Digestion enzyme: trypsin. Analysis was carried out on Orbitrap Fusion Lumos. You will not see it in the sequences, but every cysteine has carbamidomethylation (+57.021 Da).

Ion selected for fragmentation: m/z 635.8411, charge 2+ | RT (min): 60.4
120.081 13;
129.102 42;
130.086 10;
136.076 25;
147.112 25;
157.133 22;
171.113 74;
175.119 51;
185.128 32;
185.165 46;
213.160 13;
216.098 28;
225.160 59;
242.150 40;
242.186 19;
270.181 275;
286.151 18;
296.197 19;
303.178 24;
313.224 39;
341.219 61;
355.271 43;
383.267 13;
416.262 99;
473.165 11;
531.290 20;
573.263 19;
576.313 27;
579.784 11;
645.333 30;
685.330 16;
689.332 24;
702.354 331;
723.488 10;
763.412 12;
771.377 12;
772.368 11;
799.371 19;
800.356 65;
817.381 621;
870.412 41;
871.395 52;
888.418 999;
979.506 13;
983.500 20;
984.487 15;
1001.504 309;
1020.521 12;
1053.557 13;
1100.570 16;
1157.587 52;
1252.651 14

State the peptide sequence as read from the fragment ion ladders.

The precursor at m/z 635.8411, charge 2+, has a neutral mass of 1269.668 Da.

y fragments, read from the C-terminus, starting with one water and one proton (19.018):
y1 175.119: +156.101 = R
y2 303.178: +128.059 = Q
y3 416.262: +113.084 = L/I
y4 531.290: +115.028 = D
y5 645.333: +114.043 = N
y6 702.354: +57.021 = G
y7 817.381: +115.027 = a gap consistent with D
y8 888.418: +71.037 = A
y9 1001.504: +113.086 = L/I
y10 1100.570: +99.066 = V
y11 1157.587: +57.017 = G
Gap from the last y ion to MH+: 113.09 = L/I

b ladder (N-terminus first), start = proton (1.007):
b2 171.113: +170.106 = a gap that could be A + V, or G + L/I
b3 270.181: +99.068 = V
b4 383.267: +113.086 = L/I

Sequence with mass gaps: LGVLA(115.027 Da)GNDLQR. Read L as L or I.

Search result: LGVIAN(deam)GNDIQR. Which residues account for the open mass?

115.027 = N(deam) (calculated 115.027)
Calculated mass 1269.668 Da; observed 1269.668 Da.

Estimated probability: 99%
Peak assignments: internal IA-CO = 157.133; b2 = 171.113; y1 = 175.119; internal IA = 185.128; internal VI-CO = 185.165; internal VI = 213.160; internal IQ = 242.150; a3 = 242.186; b3 = 270.181; y2-NH3 = 286.151; y2 = 303.178; internal GVIA = 341.219; a4 = 355.271; b4 = 383.267; y3 = 416.262; y4 = 531.290; y5 = 645.333; y6-NH3 = 685.330; y6 = 702.354; y7-H2O = 799.371; y7-NH3 = 800.356; y7 = 817.381; y8-H2O = 870.412; y8-NH3 = 871.395; y8 = 888.418; y9-H2O = 983.500; y9 = 1001.504; y10 = 1100.570; y11 = 1157.587